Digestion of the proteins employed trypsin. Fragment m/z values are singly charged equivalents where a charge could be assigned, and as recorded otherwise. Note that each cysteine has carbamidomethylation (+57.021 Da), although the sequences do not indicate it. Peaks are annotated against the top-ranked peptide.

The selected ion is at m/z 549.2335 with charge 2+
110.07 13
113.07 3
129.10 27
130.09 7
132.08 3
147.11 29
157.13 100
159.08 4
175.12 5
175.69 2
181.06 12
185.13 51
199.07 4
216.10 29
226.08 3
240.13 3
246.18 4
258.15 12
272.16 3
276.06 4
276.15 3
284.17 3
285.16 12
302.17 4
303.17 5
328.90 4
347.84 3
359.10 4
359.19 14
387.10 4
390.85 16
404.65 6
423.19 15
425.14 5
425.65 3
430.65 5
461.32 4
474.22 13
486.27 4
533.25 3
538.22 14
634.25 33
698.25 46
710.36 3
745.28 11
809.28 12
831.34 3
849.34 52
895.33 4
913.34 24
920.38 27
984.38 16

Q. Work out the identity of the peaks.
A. 129.10 -> y1-H2O; 130.09 -> y1-NH3; 147.11 -> y1; 157.13 -> a2; 159.08 -> int. AS; 185.13 -> b2; 216.10 -> int. SQ; 258.15 -> y2-H2O; 272.16 -> b3; 276.06 -> int. CD; 276.15 -> y2; 359.19 -> y3-CH4SO; 404.65 -> y6-H2O 2+; 423.19 -> y3; 474.22 -> y4-CH4SO; 538.22 -> y4; 634.25 -> y5-CH4SO; 698.25 -> y5; 809.28 -> y6-NH3; 849.34 -> y7-CH4SO; 895.33 -> y7-H2O; 913.34 -> y7; 920.38 -> y8-CH4SO; 984.38 -> y8

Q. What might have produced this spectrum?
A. LASQCDM[+15.9949]EK, near certain

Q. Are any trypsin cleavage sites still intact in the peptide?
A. There are none.